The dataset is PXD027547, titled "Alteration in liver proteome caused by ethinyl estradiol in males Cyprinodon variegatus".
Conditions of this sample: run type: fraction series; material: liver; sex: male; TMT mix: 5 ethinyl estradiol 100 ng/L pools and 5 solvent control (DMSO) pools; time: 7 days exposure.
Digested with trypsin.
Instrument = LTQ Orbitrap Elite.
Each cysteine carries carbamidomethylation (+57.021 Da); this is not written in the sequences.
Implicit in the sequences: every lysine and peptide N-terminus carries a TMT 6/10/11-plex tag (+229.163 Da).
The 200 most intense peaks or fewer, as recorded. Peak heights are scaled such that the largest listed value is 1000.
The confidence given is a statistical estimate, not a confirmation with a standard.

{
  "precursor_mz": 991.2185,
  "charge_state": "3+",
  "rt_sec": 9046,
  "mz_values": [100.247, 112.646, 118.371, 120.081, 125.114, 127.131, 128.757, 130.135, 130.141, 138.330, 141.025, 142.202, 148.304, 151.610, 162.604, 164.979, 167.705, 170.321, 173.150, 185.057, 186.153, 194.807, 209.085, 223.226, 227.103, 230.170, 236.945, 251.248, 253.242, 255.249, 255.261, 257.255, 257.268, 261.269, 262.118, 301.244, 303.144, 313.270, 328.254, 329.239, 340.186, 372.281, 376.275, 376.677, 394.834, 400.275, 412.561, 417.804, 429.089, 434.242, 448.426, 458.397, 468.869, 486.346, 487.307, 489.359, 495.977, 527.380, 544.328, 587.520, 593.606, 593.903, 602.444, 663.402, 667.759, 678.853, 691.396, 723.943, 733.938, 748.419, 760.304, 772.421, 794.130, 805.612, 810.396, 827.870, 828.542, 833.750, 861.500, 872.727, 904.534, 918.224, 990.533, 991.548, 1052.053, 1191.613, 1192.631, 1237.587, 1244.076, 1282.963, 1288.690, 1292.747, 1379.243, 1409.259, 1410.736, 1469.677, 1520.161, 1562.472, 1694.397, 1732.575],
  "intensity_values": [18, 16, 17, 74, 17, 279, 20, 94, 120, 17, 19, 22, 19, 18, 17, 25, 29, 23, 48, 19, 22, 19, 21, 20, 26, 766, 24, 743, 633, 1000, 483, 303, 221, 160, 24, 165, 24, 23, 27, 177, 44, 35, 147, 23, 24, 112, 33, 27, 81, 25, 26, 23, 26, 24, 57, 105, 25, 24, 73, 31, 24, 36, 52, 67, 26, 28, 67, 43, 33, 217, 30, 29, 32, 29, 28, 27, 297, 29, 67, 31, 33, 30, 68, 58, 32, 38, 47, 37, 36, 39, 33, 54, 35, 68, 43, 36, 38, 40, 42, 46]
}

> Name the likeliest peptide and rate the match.
VASGFGLETTFADCTKPELLK (confident, 99%)

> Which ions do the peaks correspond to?
120.081: Imm-F
127.131: tag reporter
130.135: tag reporter
130.141: tag reporter
230.170: whole tag
262.118: internal-GFG
301.244: a1+
329.239: b1+
340.186: internal-PEL
372.281: a2+
376.275: y1+
400.275: b2+
487.307: b3+
489.359: y2+
544.328: b4+
602.444: y3+
663.402: a5+
691.396: b5+
723.943: y8++
748.419: b6+
828.542: y5+
861.500: b7+
1192.631: b10+
1410.736: b12+

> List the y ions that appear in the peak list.
y1, y2, y3, y5 and y8.

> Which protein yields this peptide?
Cystathionine gamma-lyase (A0A3Q2CUV2), residues 129 to 149.

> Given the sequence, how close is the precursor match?
The calculated m/z equals 991.2188; accordingly, the error equals -0.3 ppm.

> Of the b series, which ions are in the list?
b1, b2, b3, b4, b5, b6, b7, b10 and b12.